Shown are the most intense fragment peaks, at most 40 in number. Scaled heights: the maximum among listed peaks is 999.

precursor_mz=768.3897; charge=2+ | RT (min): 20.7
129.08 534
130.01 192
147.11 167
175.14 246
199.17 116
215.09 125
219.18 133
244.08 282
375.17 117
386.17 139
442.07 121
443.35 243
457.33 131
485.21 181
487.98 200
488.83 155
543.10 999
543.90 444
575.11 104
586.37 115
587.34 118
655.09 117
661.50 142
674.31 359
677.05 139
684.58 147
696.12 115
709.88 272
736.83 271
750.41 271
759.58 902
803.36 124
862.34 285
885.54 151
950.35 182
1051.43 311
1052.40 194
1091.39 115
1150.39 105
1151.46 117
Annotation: 147.11 y1, 375.17 y3, 674.31 y6, 803.36 y7, 950.35 y8, 1051.43 y9, 1150.39 y10, 244.08 b2, 386.17 b4, 485.21 b5, 586.37 b6, 862.34 b8, 129.08 y1-H2O, 759.58 p-H2O++, 1052.40 y9 13C
Putative peptide: KDAAVTFEPTTNNK [99%]
Modifications: none
Share of listed intensity explained: 44%
Bond coverage: 8 of 13
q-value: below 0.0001
Measured neutral mass: 1534.765 Da

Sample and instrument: The digest was prepared with trypsin. Instrument = Orbitrap Fusion; fragmentation = HCD. Expect fragment mass errors of up to 0.5 m/z.